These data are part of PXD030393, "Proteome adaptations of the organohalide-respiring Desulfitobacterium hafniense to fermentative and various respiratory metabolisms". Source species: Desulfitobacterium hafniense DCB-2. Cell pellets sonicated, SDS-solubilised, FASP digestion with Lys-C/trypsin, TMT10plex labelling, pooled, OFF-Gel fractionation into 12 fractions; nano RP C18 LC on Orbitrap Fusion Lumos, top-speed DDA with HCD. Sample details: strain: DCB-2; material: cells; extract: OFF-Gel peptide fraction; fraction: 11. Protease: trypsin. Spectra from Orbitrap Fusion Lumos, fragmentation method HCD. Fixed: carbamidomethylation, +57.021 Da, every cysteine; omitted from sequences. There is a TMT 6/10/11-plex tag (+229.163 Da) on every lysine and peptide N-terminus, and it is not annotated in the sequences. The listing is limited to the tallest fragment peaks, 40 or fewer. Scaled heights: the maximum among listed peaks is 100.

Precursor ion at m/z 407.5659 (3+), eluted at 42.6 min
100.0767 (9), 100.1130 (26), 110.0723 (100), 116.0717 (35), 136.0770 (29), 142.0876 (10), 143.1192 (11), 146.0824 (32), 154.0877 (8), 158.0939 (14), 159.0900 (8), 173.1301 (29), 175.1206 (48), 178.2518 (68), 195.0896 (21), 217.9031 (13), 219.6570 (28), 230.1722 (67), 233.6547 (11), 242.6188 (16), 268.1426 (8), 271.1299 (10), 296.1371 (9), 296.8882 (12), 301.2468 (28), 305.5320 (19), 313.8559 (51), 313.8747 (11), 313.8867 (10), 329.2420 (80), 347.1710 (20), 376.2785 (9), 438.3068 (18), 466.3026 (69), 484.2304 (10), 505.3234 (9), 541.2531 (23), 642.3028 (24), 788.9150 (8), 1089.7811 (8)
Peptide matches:
1. VHLTGHGDR (very high, 99%)
PTMs: only the fixed ones | Bond coverage: 7 of 8 | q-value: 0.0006 | Source protein: Histidinol-phosphatase (Dhaf_4086, B8FT79) | Observed mass: 1219.676 Da | Specificity: one end was not made by the enzyme
What each peak is:
110.0723 → imm. H
158.0939 → y1-NH3
175.1206 → y1
195.0896 → GH internal
230.1722 → intact tag
233.6547 → b2^2
242.6188 → y4^2
271.1299 → y5^2
296.1371 → TGH internal
301.2468 → a1
329.2420 → b1
347.1710 → y3
438.3068 → a2
466.3026 → b2
484.2304 → y4
541.2531 → y5
642.3028 → y6